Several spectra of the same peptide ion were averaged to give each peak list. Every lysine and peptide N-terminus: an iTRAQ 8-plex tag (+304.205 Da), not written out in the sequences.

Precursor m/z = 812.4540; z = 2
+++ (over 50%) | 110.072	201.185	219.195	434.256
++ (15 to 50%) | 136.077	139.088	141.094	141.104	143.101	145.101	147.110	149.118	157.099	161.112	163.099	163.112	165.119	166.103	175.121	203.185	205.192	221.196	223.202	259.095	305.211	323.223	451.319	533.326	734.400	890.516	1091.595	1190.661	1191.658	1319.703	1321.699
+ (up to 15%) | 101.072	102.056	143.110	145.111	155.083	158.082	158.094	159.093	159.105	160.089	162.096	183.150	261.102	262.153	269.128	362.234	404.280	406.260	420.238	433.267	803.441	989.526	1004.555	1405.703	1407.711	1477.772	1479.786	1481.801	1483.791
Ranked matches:
#1 EVSNPSAIFLSR (99%)
Mods: only the fixed ones
Bond coverage: 7 of 11
Taxon: Escherichia coli
Fragment assignments: Imm-E (102.056) | y_1-NH3 (158.094) | y_1 (175.121) | y_2 (262.153) | tag ion (305.211) | a_1 (406.260) | b_1 (434.256) | b_2 (533.326) | b_4 (734.400) | precursor-H2O^2+ (803.441) | y_8 (890.516) | b_7 (989.526) | y_9 (1004.555) | y_10 (1091.595) | y_11 (1190.661) | y_11 13C (1191.658)

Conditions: Derived from Escherichia coli. The data were collected using HCD fragmentation.